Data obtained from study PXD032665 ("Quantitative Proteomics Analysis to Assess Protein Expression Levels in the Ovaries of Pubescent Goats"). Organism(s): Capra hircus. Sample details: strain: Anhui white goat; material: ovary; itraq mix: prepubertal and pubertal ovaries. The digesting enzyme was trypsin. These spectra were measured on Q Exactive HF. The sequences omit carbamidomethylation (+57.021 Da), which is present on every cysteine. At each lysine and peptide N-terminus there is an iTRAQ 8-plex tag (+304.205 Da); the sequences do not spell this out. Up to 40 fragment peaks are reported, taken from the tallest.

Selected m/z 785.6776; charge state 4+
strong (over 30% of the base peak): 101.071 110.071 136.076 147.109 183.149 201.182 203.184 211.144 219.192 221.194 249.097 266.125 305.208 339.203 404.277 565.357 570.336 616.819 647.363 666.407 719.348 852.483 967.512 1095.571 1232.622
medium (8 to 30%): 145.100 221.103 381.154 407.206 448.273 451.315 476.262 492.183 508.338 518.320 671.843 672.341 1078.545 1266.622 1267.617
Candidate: VNESTQYDLALTDVHFKPGQIR (confidence 0.60) / none of these (confidence 0.40)
Neutral mass: 3138.681 Da
Identified fragments:
- imm Q, 101.071
- imm H, 110.071
- imm Y, 136.076
- b1, 404.277
- b2, 518.320
- y5, 570.336
- b3, 647.363